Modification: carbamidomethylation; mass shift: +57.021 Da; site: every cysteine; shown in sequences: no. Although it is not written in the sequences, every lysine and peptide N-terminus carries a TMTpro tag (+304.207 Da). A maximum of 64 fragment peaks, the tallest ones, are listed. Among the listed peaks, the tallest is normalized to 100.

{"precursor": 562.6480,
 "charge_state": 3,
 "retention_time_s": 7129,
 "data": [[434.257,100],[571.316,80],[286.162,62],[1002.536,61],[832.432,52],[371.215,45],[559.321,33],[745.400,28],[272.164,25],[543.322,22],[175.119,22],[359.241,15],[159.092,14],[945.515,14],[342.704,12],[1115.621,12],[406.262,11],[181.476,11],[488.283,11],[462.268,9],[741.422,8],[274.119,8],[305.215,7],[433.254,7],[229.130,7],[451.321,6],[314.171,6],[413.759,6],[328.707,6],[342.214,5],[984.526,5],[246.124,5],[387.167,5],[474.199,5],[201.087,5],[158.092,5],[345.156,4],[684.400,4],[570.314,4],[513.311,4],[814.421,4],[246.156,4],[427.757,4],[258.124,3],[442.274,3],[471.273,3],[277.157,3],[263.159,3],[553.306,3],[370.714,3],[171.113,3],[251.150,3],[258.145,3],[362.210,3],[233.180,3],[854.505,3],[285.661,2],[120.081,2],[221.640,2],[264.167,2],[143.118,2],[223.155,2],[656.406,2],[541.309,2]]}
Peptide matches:
1. EHLGLSWAELAR (prob. 99%)
Elemental formula: C70[13C]7H121N19[15N]2O21
Matched intensity: 89%
Bonds covered: 11 of 11
Precursor neutral mass: 1684.922 Da
Stretches of unproven order: none
Marked peaks:
175.119  y_1
246.156  y_2
359.241  y_3
488.283  y_4
559.321  y_5
745.400  y_6
832.432  y_7
945.515  y_8
1002.536  y_9
1115.621  y_10
434.257  b_1
571.316  b_2
286.162  b_2^2
684.400  b_3
342.704  b_3^2
741.422  b_4
371.215  b_4^2
854.505  b_5
427.757  b_5^2
471.273  b_6^2
158.092  y_1-NH3
229.130  y_2-NH3
342.214  y_3-NH3
541.309  y_5-H2O
814.421  y_7-H2O
984.526  y_9-H2O
553.306  b_2-H2O
277.157  b_2-H2O^2
362.210  b_4-H2O^2
462.268  b_6-H2O^2
406.262  a_1
543.322  a_2
656.406  a_3
143.118  internal-LG-CO
171.113  internal-LG
201.087  internal-AE
223.155  internal-HL-CO
246.124  internal-SW-CO
251.150  internal-HL
258.124  internal-WA
258.145  internal-GLS
274.119  internal-SW
314.171  internal-AEL
345.156  internal-SWA
387.167  internal-WAE
474.199  internal-SWAE
159.092  W immonium
305.215  tag ion

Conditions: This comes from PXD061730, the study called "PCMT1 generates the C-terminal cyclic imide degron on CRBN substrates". The study's record names Homo sapiens and Mus musculus. Recorded for this sample: run type: fraction series; material: hippocampus; tmt channels: wild type and Crbn knockout mice (4 each); fraction: 14. Proteolysis was carried out with trypsin. Fragment spectra were generated by HCD and measured on Orbitrap Eclipse.